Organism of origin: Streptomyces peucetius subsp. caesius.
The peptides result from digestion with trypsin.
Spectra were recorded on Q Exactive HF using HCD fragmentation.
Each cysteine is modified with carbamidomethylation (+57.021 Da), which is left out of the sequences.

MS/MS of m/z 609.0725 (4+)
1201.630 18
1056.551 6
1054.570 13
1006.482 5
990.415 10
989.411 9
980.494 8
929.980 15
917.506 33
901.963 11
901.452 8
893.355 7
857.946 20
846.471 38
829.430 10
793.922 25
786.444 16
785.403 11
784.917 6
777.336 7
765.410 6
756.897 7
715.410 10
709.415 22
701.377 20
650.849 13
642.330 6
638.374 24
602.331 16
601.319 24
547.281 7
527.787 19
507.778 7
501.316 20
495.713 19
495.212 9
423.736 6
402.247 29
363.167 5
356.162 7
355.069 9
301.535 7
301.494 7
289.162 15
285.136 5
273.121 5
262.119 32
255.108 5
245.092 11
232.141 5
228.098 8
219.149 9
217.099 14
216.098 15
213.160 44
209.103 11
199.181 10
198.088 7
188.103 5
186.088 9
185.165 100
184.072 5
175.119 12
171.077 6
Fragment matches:
y1: 175.119
y2: 232.141
y3: 289.162
y4: 402.247
y5: 501.316
y6: 638.374
y7: 709.415
y8: 846.471
y8²⁺: 423.736
y9: 917.506
y10: 1054.570
y10²⁺: 527.787
y11: 1201.630
y11²⁺: 601.319
y12²⁺: 650.849
y13²⁺: 701.377
y14²⁺: 765.410
y15²⁺: 793.922
y16²⁺: 829.430
y17²⁺: 857.946
y18²⁺: 901.452
y19²⁺: 929.980
y20²⁺: 980.494
b2: 213.160
y14-NH3²⁺: 756.897
y15-H2O²⁺: 784.917
b16-H2O²⁺: 785.403
a2: 185.165
internal GQ: 186.088
internal NT-CO: 188.103
internal NT-H2O: 198.088
internal HA: 209.103
internal NT: 216.098
internal NTG-H2O: 255.108
internal FN: 262.119
internal NTG: 273.121
internal FH: 285.136
internal FNT: 363.167
Best candidate: IVFNTGSGAGQTVFHAHAHVLGGR
Reliability: confident, 99%
Mods: none
Molecular formula: C108H165N35O30
Theoretical neutral mass: 2432.2462 Da
Stretches of unproven order: I1-V2, F3-N4